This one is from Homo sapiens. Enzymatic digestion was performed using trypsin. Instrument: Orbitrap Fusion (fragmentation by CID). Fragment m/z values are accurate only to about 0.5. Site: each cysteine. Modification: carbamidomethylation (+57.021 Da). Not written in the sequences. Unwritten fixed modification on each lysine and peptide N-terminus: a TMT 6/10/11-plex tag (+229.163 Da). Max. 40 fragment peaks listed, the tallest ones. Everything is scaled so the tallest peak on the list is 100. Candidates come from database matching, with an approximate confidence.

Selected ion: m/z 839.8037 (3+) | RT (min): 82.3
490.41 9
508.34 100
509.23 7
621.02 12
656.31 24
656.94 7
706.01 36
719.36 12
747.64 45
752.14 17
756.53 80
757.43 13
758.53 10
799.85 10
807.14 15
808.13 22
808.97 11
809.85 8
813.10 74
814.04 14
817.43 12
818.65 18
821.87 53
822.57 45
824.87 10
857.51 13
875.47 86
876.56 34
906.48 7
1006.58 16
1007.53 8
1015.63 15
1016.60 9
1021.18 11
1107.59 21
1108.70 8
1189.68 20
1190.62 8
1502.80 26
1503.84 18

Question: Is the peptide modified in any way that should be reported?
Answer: No, none.

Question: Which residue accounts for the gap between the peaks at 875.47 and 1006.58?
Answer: The residue matching the gap of 131.11 is methionine (M), residue mass 131.04.

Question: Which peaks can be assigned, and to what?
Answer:
- 875.47: y6
- 1006.58: y7 +M
- 1107.59: y8 +T
- 1502.80: y12
- 752.14: y12^2
- 1015.63: b5
- 508.34: b5^2
- 621.02: b7^2 +PQ
- 656.31: b8^2 +A
- 706.01: b9^2 +V
- 756.53: b10^2 +T
- 821.87: b11^2 +M
- 906.48: b13^2 +PA
- 1021.18: b15^2 +TE
- 857.51: y6-18
- 1189.68: y9-17
- 747.64: b10-18^2
- 813.10: b11-18^2
- 876.56: y6+i
- 1007.53: y7+i
- 1016.60: b5+i
- 1108.70: y8+i
- 1190.62: y9-17+i
- 1503.84: y12+i

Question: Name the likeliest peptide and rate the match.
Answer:
1) KQNADPQAVTMPATETK, 99%

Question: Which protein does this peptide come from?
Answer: Melanoma-associated antigen D2 (MAGED2, Q9UNF1), residues 108 to 124.